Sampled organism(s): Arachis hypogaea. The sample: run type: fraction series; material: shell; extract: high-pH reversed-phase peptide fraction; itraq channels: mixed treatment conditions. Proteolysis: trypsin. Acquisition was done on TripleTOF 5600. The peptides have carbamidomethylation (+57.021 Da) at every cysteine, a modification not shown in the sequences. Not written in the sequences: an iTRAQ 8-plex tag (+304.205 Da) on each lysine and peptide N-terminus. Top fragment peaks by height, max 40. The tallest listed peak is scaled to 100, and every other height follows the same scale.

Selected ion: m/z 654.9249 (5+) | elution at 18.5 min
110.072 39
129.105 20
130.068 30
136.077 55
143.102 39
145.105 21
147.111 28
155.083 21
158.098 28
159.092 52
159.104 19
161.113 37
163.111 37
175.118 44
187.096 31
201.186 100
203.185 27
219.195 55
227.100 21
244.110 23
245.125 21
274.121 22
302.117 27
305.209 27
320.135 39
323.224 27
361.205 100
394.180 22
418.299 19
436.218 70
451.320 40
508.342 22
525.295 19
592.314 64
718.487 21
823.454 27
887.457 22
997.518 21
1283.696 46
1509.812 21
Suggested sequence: SSNKEEPEAASLGWGAGVDNAGVSSSR, 0.60; something else, 0.40
Measured neutral mass: 3269.588 Da
Labelled peaks: 159.092 = W immonium | 175.118 = y1 | 245.125 = y2-NH3 | 436.218 = y4 | 592.314 = y6 | 1283.696 = b6 | 1509.812 = b8